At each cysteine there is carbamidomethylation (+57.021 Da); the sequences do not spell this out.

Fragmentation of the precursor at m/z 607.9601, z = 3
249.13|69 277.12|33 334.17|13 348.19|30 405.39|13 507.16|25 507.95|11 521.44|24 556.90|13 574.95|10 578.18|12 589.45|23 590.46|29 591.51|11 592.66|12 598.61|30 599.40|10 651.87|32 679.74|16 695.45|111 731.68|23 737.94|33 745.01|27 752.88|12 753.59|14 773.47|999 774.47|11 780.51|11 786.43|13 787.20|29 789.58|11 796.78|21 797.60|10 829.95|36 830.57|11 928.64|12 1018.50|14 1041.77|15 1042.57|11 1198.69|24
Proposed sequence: YLGVSFHPELTDDYR(+10.01), probability 99%
Matched intensity: 74%; Bond coverage: 7 of 14; Source protein: Pyridoxal 5'-phosphate synthase subunit PdxT (pdxT, A6QEH2); Location: 159-173; Protein's organism: Staphylococcus aureus; Precursor neutral mass: 1820.858 Da
Matched peaks:
249.13,a2
277.12,b2
348.19,y2
651.87,y10++
695.45,y11++
737.94,b13++
745.01,y12++
773.47,y13++
829.95,y14++
1018.50,y8

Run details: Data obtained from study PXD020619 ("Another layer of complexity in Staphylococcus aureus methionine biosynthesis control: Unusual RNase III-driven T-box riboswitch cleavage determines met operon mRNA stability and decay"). The sample under study is from Staphylococcus aureus subsp. aureus str. Newman. Peptides were produced with trypsin as the protease. Ions fragmented via CID. Fragment m/z values are accurate only to about 0.5.